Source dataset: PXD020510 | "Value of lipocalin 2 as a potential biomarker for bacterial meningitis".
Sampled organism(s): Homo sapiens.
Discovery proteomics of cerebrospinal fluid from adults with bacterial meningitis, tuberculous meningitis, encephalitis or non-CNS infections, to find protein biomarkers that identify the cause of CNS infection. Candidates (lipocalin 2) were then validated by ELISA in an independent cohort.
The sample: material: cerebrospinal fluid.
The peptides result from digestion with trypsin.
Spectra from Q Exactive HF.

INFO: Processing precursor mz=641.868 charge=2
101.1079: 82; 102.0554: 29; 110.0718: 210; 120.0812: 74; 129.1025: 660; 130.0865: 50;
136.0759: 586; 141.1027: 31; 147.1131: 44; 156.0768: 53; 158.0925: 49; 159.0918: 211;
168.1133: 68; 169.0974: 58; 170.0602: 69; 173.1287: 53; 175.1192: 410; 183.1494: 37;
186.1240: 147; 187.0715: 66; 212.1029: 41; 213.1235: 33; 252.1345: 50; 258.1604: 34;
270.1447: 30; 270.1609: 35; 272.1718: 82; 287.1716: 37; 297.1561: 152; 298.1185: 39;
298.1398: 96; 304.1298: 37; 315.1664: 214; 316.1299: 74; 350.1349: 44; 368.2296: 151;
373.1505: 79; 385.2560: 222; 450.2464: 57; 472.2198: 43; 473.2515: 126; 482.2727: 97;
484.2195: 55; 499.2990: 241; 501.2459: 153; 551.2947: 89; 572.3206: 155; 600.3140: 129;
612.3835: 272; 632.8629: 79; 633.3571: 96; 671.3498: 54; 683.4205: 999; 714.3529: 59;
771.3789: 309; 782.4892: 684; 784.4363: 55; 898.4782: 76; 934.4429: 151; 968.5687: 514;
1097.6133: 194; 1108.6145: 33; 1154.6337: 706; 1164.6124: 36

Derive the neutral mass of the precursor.
1281.721 Da. Working: subtract the proton mass 1.00728 from the m/z, then multiply by 2.

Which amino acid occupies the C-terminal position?
R, that is, arginine.

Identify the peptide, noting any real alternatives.
KGEWVALNPLR, firm

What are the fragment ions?
101.1079	a1
102.0554	imm. E
158.0925	y1-17
159.0918	imm. W
168.1133	b2-18
169.0974	b2-17
175.1192	y1
186.1240	b2
187.0715	internal GE
212.1029	internal NP
287.1716	a3
297.1561	b3-18
298.1185	internal EW-18
298.1398	b3-17
315.1664	b3
316.1299	internal EW
368.2296	y3-17
373.1505	internal GEW
385.2560	y3
472.2198	internal GEWV
473.2515	a4
482.2727	y4-17
484.2195	b4-17
499.2990	y4
501.2459	b4
572.3206	a5
600.3140	b5
612.3835	y5
632.8629	precursor-18^2
633.3571	precursor-17^2
671.3498	b6
683.4205	y6
782.4892	y7
784.4363	b7
898.4782	b8
968.5687	y8
1097.6133	y9
1108.6145	b10
1154.6337	y10

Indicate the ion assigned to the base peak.
m/z 683.4205: y6, the last 6 residues (ALNPLR), charge 1+.

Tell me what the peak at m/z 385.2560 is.
The ion y3 accounts for m/z 385.2560: the last 3 residues (PLR), charge 1+.